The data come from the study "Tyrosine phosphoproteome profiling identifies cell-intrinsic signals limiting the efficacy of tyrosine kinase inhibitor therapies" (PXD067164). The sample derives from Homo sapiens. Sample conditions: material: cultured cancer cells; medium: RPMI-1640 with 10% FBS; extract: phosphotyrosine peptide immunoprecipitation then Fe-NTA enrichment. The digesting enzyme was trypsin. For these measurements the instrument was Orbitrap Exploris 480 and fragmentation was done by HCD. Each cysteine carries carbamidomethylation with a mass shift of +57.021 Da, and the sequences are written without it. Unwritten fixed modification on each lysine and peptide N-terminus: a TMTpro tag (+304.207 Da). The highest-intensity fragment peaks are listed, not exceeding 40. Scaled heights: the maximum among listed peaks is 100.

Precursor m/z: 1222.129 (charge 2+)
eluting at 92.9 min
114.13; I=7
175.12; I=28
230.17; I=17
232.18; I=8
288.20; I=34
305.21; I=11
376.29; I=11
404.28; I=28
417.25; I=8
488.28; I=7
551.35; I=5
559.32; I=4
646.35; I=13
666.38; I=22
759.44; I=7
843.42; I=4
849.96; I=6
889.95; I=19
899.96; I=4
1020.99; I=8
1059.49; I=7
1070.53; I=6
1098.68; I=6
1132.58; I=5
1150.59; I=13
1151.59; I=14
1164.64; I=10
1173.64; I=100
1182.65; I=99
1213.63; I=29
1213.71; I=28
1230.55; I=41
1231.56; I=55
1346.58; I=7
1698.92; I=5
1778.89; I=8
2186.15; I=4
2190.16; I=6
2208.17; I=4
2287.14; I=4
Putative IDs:
1) VFDKDGNGY[Phospho]ISAAELR (99%)
Mods: phosphorylation on Y9; Molecular formula: C93[13C]14H170N23[15N]4O35P; Explained intensity: 49%; Organism: Homo sapiens; Neutral mass: 2442.243 Da
Interpreted peaks:
  175.12 y1
  288.20 y2
  305.21 intact tag
  376.29 a1
  404.28 b1
  417.25 y3
  488.28 y4
  551.35 b2
  559.32 y5
  646.35 y6
  666.38 b3
  759.44 y7
  1059.49 y9
  1098.68 b4
  1213.63 parent-NH3^2
  1213.71 b5
  1230.55 y11
  1231.56 y11 isotope